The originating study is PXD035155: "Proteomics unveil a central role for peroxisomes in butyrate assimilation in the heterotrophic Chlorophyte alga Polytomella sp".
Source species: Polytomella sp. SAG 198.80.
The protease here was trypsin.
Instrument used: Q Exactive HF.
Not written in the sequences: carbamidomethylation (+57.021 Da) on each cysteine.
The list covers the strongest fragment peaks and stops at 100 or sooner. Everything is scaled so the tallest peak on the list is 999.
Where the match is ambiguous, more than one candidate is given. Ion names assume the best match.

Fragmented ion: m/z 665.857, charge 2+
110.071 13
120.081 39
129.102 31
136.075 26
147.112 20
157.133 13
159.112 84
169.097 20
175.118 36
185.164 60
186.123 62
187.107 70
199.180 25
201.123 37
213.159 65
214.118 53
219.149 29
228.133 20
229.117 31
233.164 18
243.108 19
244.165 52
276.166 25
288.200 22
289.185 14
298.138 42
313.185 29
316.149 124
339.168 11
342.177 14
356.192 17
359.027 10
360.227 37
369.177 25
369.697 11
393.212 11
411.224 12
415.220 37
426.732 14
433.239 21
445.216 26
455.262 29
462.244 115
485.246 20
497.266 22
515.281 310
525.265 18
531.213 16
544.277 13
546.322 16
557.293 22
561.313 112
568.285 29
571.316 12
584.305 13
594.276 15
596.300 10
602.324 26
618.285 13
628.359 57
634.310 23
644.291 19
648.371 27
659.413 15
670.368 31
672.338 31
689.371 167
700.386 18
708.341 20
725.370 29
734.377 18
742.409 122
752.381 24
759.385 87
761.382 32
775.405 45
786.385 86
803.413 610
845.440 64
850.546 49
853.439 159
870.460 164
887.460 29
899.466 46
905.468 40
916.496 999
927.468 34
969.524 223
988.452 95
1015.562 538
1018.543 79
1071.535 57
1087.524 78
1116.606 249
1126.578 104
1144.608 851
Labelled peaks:
y7 916.496
y9 1144.608
y6 803.413
y8 1015.562
y5 689.371
b3 316.149
y3 462.244
y4 561.313
y6-NH3 786.385
a2 159.112
b2 187.107
int. VL 213.159
int. VL-CO 185.164
y7-NH3 899.466
b3-H2O 298.138
int. VE-CO 201.123
b4 415.220
y1 175.118
int. VE 229.117
y5-NH3 672.338
int. VLNQ 455.262
y3-NH3 445.216
y2 276.166
int. LN 228.133
b2-H2O 169.097
int. NQ 243.108
int. LNQ 356.192
int. NQV 342.177
Candidates:
1) SVEVLNQVWTR: 99%
Calculated monoisotopic mass: 1329.7041 Da | Explained intensity: 58% | Bonds covered: 9 of 10 | Measured neutral mass: 1329.699 Da